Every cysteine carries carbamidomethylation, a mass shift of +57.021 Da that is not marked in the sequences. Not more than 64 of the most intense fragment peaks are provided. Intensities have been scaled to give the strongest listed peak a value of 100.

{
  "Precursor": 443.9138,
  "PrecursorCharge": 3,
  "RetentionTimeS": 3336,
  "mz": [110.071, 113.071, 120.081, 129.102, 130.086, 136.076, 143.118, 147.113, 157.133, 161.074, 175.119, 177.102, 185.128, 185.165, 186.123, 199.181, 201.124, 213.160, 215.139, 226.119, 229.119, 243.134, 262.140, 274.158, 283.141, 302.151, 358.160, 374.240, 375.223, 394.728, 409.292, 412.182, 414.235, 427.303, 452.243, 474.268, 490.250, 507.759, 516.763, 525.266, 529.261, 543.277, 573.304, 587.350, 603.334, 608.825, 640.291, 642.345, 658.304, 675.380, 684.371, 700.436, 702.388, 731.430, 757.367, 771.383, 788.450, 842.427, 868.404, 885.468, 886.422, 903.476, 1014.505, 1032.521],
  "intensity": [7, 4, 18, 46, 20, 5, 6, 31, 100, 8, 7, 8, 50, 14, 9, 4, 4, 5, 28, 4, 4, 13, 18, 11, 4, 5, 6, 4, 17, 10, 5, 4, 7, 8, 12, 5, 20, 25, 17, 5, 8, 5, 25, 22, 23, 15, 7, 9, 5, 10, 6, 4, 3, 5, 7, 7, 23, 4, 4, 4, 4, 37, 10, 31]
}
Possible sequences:
1) LALEDGKIDLDK	almost certain
Modified residues: none
Theoretical neutral mass: 1328.7187 Da
Precursor mass error: +0.6 ppm
Intensity explained: 71%
Cleavages seen: 11 of 11
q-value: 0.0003
Precursor neutral mass: 1328.720 Da
Fragment annotation:
129.10	y1-H2O
130.09	y1-NH3
147.11	y1
157.13	a2
185.13	b2
186.12	internal GK
201.12	internal ID-CO
215.14	internal LE-CO
229.12	internal ID
243.13	internal LE
262.14	y2
358.16	internal LED
375.22	y3
394.73	y7++
414.24	internal DGKI
452.24	y8++
490.25	y4
507.76	y9-H2O++
516.76	y9++
573.30	y10++
603.33	y5
608.83	y11++
731.43	y6
788.45	y7
885.47	y8-H2O
903.48	y8
1014.51	y9-H2O
1032.52	y9

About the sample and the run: Digest: trypsin. The instrument in this experiment was Orbitrap Exploris 480; ions were fragmented by HCD.